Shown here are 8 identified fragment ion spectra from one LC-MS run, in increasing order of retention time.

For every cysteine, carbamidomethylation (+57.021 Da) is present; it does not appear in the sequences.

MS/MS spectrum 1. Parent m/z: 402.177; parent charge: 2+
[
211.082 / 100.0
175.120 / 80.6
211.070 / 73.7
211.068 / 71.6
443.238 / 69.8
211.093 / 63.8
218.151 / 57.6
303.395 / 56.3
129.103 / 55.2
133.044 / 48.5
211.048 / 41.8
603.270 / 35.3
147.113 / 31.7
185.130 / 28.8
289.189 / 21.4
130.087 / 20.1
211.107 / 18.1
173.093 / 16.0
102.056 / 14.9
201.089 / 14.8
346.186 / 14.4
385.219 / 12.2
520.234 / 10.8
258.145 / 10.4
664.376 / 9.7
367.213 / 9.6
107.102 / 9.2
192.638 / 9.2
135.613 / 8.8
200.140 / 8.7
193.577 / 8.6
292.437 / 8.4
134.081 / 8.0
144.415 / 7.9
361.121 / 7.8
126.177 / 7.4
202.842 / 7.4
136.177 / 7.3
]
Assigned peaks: {"102.056": "imm E", "133.044": "imm C(cam)", "173.093": "a2", "175.120": "y1", "201.089": "b2", "346.186": "y4", "361.121": "b3", "443.238": "y5", "603.270": "y6"}
Top candidate: AECPGGGR (98%)
Modified residues: only the fixed ones
Elemental formula: C30H50N12O12S
Share of listed intensity explained: 28%
Backbone bonds with an ion: 4 of 7
Neutral mass: 802.339 Da

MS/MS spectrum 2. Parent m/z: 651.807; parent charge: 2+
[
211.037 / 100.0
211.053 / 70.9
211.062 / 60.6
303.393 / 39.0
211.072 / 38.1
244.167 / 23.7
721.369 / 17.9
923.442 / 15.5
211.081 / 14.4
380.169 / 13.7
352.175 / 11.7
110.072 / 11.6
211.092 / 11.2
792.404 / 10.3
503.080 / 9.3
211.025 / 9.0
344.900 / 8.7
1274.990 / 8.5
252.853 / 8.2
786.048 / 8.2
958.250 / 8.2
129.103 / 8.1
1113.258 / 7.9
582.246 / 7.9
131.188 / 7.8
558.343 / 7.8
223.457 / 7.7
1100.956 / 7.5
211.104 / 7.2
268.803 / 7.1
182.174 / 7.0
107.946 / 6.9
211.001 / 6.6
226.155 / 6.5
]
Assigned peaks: {"110.072": "imm H", "129.103": "y1-H2O", "226.155": "y2-H2O", "244.167": "y2", "352.175": "a4", "380.169": "b4", "582.246": "b6", "721.369": "y6", "792.404": "y7", "923.442": "y8"}
Top candidate: NAGHMAPHDQPK (90%)
Modified residues: none
Elemental formula: C54H83N19O17S
Share of listed intensity explained: 21%
Backbone bonds with an ion: 4 of 11
Taxon: Drosophila melanogaster
Neutral mass: 1301.599 Da

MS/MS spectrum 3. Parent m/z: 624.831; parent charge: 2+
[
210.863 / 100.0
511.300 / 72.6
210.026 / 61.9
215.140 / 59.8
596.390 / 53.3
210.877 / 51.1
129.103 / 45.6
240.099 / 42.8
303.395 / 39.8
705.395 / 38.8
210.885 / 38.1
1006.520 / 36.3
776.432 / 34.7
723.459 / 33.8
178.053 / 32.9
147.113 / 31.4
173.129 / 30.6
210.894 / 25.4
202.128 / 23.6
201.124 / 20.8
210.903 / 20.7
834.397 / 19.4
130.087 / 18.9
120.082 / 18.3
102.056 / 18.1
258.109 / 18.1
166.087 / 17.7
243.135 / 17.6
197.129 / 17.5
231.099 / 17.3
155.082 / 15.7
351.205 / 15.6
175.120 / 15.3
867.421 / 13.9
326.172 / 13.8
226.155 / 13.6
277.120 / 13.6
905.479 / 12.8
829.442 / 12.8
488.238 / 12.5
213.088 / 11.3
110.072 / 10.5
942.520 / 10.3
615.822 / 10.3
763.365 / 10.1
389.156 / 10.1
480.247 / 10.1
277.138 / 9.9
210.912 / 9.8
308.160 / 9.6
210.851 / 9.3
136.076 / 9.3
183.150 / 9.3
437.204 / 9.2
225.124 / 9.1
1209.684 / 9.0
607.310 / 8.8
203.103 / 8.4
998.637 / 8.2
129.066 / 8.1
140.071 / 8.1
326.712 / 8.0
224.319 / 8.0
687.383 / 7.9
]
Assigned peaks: {"102.056": "a1", "120.082": "imm F", "129.103": "y1-H2O", "130.087": "y1-NH3", "147.113": "y1", "215.140": "a2", "225.124": "b2-H2O", "243.135": "b2", "326.172": "b3-H2O", "351.205": "y3", "480.247": "y4", "615.822": "p-H2O^2", "687.383": "y6-H2O", "705.395": "y6", "776.432": "y7", "905.479": "y8", "1006.520": "y9"}
Top candidate: ELTEAPKEFGK (99%)
Modified residues: none
Elemental formula: C56H89N13O19
Share of listed intensity explained: 28%
Backbone bonds with an ion: 7 of 10
Neutral mass: 1247.647 Da

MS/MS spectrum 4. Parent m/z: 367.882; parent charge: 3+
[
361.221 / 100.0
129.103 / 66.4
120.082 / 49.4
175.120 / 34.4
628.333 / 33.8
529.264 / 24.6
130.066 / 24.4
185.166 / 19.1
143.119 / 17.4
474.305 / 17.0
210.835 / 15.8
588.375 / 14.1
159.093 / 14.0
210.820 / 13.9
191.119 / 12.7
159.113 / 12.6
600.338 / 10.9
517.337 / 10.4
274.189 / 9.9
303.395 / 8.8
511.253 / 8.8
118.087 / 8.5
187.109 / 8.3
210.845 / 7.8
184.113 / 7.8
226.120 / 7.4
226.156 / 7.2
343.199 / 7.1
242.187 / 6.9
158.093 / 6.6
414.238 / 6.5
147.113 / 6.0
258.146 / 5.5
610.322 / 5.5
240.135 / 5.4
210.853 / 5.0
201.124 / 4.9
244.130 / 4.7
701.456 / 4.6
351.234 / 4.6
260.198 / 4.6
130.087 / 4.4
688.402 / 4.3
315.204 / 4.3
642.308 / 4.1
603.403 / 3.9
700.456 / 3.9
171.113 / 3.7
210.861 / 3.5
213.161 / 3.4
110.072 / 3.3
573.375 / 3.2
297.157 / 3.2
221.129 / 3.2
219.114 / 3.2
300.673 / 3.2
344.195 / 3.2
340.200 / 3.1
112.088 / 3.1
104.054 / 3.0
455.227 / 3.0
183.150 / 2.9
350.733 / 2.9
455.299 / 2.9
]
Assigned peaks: {"112.088": "imm R-NH3", "158.093": "y1-NH3", "175.120": "y1", "258.146": "a3", "274.189": "y2", "343.199": "int KDV", "344.195": "y3-NH3", "361.221": "y3", "414.238": "b4", "474.305": "y4", "511.253": "b5-H2O", "529.264": "b5", "573.375": "y5", "600.338": "a6", "610.322": "b6-H2O", "628.333": "b6", "688.402": "y6"}
Top candidate: DGIKDVISVR (99%)
Modified residues: none
Elemental formula: C47H84N14O16
Share of listed intensity explained: 39%
Backbone bonds with an ion: 6 of 9
Taxon: Drosophila melanogaster
Neutral mass: 1100.624 Da

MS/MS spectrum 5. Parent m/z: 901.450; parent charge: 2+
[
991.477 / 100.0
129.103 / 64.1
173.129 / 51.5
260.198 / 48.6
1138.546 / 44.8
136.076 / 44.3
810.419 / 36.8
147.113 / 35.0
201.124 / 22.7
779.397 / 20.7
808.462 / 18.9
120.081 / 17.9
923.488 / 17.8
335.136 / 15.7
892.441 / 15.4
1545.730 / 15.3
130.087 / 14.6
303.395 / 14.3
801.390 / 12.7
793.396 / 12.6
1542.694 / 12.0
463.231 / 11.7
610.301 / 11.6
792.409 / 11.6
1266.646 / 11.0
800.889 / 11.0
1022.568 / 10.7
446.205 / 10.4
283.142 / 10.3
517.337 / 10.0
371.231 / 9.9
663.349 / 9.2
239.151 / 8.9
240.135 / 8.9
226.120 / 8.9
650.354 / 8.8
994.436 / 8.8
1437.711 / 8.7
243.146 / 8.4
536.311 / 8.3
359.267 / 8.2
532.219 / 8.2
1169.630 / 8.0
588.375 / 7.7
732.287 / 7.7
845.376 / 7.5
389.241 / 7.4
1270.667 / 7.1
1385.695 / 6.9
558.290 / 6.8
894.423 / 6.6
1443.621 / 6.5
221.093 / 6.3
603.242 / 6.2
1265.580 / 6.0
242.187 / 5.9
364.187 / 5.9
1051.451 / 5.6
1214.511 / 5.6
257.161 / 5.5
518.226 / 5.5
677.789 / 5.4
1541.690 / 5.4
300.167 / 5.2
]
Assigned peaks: {"120.081": "imm F", "129.103": "y1-H2O", "130.087": "y1-NH3", "136.076": "imm Y", "147.113": "y1", "239.151": "b2-H2O", "240.135": "b2-NH3", "242.187": "y2-H2O", "257.161": "b2", "260.198": "y2", "359.267": "y3", "371.231": "int SAVL", "517.337": "y5", "532.219": "b4", "588.375": "y6", "677.789": "b12-H2O^2", "808.462": "y8", "892.441": "p-H2O^2", "923.488": "y9", "994.436": "b8", "1022.568": "y10", "1051.451": "b9", "1169.630": "y11", "1214.511": "b10", "1270.667": "y12", "1385.695": "y13", "1443.621": "b13", "1542.694": "b14", "1545.730": "y14"}
Top candidate: KQCDTFVDGYASAVLK (99%)
Modified residues: only the fixed ones
Elemental formula: C79H124N20O26S
Share of listed intensity explained: 45%
Backbone bonds with an ion: 13 of 15
Taxon: Drosophila melanogaster
Neutral mass: 1800.885 Da
Apparently also in the isolation window: SIYGNKFPDENFELK, 2+, precursor 900.94. Ions: b2 201.124, b3 364.187, y3 389.241, y4 536.311, y5 650.354, b6 663.349, y6 779.397, b7 810.419, y7 894.423, y8 991.477, y9 1138.546, b11 1265.580, y10 1266.646, y12 1437.711, b13 1541.690

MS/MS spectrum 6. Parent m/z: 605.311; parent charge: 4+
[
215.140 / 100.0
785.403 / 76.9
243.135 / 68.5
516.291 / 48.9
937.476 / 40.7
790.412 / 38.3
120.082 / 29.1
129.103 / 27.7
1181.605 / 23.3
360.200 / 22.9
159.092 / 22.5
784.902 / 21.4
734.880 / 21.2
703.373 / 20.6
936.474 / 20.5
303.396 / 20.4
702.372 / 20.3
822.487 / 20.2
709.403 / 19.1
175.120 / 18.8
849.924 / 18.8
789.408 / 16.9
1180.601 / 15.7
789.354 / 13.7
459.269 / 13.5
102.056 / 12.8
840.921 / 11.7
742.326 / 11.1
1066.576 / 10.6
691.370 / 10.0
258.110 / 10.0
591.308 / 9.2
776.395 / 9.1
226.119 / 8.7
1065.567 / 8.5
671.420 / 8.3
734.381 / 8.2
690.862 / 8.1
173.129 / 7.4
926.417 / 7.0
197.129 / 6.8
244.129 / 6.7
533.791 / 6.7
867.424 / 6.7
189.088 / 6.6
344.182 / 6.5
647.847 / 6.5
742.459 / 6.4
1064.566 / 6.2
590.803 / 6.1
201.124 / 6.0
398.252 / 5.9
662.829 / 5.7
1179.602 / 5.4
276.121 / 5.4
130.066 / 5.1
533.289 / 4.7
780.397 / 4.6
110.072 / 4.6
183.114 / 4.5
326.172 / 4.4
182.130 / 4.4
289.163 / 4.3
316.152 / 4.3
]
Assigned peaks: {"102.056": "imm E", "110.072": "imm H", "120.082": "imm F", "175.120": "y1", "398.252": "b3", "709.403": "b6", "742.326": "y12^2", "789.354": "y6", "822.487": "b7", "926.417": "y7"}
Top candidate: LRQPVDLIFSDAHHPELCDR (90%)
Modified residues: only the fixed ones
Elemental formula: C105H164N32O32S
Share of listed intensity explained: 14%
Backbone bonds with an ion: 7 of 19
Neutral mass: 2417.215 Da
Apparently also in the isolation window: LETSSIDKFSWGVANR, 3+, precursor 603.98. Ions: b2 243.135, y2 289.163, b3 344.182, y3 360.200, y4 459.269, y5 516.291, y6 702.372, y7 789.408, y8 936.474, y9 1064.566, y10 1179.602

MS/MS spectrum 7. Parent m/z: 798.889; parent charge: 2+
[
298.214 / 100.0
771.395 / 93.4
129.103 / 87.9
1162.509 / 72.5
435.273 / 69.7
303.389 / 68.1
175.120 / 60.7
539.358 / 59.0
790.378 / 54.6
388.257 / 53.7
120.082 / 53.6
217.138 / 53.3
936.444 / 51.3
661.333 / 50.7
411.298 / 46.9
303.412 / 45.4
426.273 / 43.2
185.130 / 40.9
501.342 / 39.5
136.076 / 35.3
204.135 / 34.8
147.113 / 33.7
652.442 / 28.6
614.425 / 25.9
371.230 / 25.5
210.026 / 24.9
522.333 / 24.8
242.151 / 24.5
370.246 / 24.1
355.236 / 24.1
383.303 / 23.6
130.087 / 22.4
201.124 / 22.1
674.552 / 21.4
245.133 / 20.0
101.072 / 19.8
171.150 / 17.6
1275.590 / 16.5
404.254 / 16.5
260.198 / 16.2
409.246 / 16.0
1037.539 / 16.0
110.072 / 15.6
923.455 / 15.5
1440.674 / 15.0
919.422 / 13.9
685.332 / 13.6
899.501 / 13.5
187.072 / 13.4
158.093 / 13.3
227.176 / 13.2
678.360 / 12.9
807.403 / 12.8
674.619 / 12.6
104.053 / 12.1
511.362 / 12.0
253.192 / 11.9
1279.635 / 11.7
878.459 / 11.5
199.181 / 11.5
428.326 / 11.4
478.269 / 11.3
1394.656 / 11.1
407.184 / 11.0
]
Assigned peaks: {"101.072": "imm Q", "120.082": "imm F", "158.093": "y1-NH3", "175.120": "y1", "435.273": "y3", "661.333": "b5", "678.360": "y5", "790.378": "b6", "807.403": "y6", "919.422": "b7", "936.444": "y7", "1162.509": "b9", "1275.590": "b10", "1440.674": "y11"}
Top candidate: RLFEDEEQDLFR (99%)
Modified residues: none
Elemental formula: C70H105N19O24
Share of listed intensity explained: 26%
Backbone bonds with an ion: 7 of 11
Taxon: Drosophila melanogaster
Neutral mass: 1595.763 Da

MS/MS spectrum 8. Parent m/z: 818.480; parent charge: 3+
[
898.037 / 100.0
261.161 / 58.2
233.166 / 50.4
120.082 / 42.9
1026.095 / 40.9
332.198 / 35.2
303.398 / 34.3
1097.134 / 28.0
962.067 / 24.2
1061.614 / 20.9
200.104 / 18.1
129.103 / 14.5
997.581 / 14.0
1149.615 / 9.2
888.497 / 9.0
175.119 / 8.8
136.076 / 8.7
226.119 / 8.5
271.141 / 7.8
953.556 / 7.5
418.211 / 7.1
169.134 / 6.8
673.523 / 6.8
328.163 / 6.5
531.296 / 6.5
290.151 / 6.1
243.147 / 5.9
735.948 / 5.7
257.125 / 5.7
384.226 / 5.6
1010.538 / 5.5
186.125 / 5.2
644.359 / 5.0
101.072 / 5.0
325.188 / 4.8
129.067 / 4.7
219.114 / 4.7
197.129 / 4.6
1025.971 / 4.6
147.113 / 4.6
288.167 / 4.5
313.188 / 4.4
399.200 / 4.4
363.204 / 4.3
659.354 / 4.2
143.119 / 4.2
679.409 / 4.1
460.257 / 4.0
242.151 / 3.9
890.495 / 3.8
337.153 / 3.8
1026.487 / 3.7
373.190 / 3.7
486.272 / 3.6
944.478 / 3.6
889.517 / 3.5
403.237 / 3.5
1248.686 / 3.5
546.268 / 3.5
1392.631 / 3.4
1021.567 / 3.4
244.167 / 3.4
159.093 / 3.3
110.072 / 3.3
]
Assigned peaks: {"101.072": "imm Q", "120.082": "imm F", "129.067": "int AG", "136.076": "imm Y", "169.134": "int PV-CO", "175.119": "y1", "197.129": "int PV", "200.104": "int AQ", "219.114": "int FA", "226.119": "int QP", "233.166": "a2", "243.147": "b2-H2O", "257.125": "int GAQ", "261.161": "b2", "271.141": "int AAGA", "290.151": "int FAA", "325.188": "int PQV", "328.163": "int AGAQ", "332.198": "b3", "403.237": "b4", "460.257": "b5", "531.296": "b6", "659.354": "b7", "679.409": "y12^2", "735.948": "y13^2", "888.497": "y8", "889.517": "y16-NH3^2", "898.037": "y16^2", "953.556": "y17-NH3^2", "962.067": "y17^2", "997.581": "y18^2", "1026.095": "y19^2", "1061.614": "y20^2", "1097.134": "y21^2"}
Top candidate: LFAAGAQPQVLTLVRPISYPVGR (90%)
Modified residues: none
Elemental formula: C114H185N31O29
Share of listed intensity explained: 77%
Backbone bonds with an ion: 10 of 22
Neutral mass: 2452.418 Da

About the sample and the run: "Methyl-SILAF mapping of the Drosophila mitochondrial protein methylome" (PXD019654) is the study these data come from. Biological source: Drosophila melanogaster. Larvae grown on holidic food with light or isotope-labelled serine; total larval proteins reduced, alkylated, trypsin-digested, desalted on C18; LC-MS/MS on Q Exactive HF. enzyme=trypsin. The fragmentation method was HCD.